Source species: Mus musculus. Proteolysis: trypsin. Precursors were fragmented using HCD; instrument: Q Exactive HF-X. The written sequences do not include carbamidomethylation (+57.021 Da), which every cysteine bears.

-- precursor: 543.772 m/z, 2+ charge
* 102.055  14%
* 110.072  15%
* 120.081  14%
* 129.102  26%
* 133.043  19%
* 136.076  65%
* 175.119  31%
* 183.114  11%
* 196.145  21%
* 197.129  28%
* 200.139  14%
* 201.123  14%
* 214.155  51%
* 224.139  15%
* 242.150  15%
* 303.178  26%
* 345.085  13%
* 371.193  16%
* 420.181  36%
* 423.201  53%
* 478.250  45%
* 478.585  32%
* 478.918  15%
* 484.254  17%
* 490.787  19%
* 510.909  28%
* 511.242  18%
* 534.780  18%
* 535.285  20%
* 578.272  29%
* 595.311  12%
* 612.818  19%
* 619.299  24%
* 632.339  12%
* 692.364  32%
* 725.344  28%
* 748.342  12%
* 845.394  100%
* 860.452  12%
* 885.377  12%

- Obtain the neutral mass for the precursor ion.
  Evaluating 2 × (m/z − 1.00728) gives 1085.529 Da.

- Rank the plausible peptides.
  QLPEGNICR
Estimated confidence: high

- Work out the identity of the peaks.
  102.055 imm. E, 133.043 imm. C(cam), 175.119 y1, 214.155 a2, 224.139 b2-H2O, 242.150 b2, 423.201 y7++, 619.299 y5, 748.342 y6, 845.394 y7

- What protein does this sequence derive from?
  Serine hydrolase BPHL (Bphl, Q8R164), residues 218 to 226.